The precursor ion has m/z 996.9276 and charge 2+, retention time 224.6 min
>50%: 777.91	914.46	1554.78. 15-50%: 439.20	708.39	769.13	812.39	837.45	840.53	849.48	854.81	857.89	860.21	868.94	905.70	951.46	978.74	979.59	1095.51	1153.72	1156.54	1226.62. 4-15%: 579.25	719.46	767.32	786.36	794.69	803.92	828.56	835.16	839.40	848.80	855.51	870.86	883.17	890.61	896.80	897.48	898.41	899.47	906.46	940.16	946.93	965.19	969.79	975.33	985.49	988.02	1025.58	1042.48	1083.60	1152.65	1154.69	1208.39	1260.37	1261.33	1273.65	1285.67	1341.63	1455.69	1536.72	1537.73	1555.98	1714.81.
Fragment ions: 439.20 y3; 767.32 y6; 898.41 y7; 985.49 y8; 1042.48 y9; 1156.54 y10; 1285.67 y11; 579.25 b3; 708.39 b4; 837.45 b5; 951.46 b6; 1095.51 b8; 1226.62 b9; 1341.63 b10; 1455.69 b11; 1554.78 b12; 1714.81 b13; 1025.58 y9-NH3; 1536.72 b12-H2O; 1537.73 b12-NH3; 988.02 prec-H2O²⁺; 899.47 y7 iso1
Possible identities:
1) (tmt)-SDFEENGSMDNVC(cam)LF - confident
Elemental formula: C81[13C]4H126N19[15N]O31S2; Explained intensity: 34%; Protein match: V-type proton ATPase subunit B, brain isoform (Atp6v1b2, P62815); Location: 246-260; Protein's organism: Rattus norvegicus; Precursor neutral mass: 1991.841 Da; Termini: one end was not made by the enzyme; Order not shown by the fragments: S1-F3, L14-F15

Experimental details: organism=Rattus norvegicus. Conditions of this sample: strain: Han Wistar (RjHan:WI); time: 12 weeks on diet; diet: CDAA and CSAA animals mixed in one TMT plex. Protein cleavage by trypsin. Instrument = Orbitrap Fusion Lumos; fragmentation = CID. Expect fragment mass errors of up to 0.5 m/z.